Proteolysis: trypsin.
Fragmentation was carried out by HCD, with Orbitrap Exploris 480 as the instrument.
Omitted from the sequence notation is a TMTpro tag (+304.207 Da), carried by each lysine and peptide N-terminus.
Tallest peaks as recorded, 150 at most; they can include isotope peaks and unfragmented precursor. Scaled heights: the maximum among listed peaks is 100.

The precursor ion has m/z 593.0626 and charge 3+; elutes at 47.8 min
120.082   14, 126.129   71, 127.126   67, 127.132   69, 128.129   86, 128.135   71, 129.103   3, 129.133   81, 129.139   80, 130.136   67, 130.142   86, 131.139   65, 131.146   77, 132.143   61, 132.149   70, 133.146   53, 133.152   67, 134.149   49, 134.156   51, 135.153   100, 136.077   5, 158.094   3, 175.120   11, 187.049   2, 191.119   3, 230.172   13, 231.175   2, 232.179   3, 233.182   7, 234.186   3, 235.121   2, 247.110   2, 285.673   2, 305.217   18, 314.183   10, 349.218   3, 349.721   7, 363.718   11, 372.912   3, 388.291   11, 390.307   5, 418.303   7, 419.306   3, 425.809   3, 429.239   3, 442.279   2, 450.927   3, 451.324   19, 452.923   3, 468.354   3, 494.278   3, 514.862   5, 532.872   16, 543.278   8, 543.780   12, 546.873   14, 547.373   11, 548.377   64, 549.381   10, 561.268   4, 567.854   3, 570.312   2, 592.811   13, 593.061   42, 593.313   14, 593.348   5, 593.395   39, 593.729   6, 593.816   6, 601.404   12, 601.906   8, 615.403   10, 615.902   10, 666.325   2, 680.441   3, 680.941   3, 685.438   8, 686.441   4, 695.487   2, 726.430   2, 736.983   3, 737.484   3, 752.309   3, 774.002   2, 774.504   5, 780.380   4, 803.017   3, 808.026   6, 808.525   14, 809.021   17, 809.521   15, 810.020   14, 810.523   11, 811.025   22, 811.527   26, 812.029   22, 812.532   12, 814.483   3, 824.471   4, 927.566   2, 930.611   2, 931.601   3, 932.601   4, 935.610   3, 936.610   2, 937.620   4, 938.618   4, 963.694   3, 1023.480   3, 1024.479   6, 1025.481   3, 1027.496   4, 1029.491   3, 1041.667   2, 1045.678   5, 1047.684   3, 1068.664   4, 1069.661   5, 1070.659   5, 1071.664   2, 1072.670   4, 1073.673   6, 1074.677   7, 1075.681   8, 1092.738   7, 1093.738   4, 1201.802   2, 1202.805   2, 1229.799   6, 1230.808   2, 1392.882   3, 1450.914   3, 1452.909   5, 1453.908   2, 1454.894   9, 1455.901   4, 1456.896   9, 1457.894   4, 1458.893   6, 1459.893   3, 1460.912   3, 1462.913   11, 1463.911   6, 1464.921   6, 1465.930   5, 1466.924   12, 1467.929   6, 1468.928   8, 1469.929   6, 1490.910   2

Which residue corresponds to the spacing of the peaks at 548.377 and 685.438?
That is a gap of 137.061, so it matches histidine (H) (residue mass 137.059).

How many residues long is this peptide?
Residues: 7.

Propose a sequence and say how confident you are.
- LKLEHPK | 99%

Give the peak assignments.
126.129 -> reporter; 127.126 -> reporter; 127.132 -> reporter; 128.129 -> reporter; 128.135 -> reporter; 129.133 -> reporter; 129.139 -> reporter; 130.136 -> reporter; 130.142 -> reporter; 131.139 -> reporter; 131.146 -> reporter; 132.143 -> reporter; 132.149 -> reporter; 133.146 -> reporter; 133.152 -> reporter; 134.149 -> reporter; 134.156 -> reporter; 135.153 -> reporter; 305.217 -> cleaved tag; 390.307 -> a_1; 418.303 -> b_1; 419.306 -> b_1+i; 425.809 -> b_2²⁺; 451.324 -> y_1; 546.873 -> b_4²⁺; 547.373 -> b_4²⁺+i; 548.377 -> y_2; 549.381 -> y_2+i; 593.061 -> parent³⁺; 593.395 -> parent³⁺+i; 593.729 -> parent³⁺+2i; 615.403 -> b_5²⁺; 615.902 -> b_5²⁺+i; 680.441 -> y_6²⁺; 680.941 -> y_6²⁺+i; 685.438 -> y_3; 686.441 -> y_3+i; 814.483 -> y_4; 927.566 -> y_5; 963.694 -> b_3; 1092.738 -> b_4; 1093.738 -> b_4+i; 1201.802 -> a_5; 1202.805 -> a_5+i; 1229.799 -> b_5; 1230.808 -> b_5+i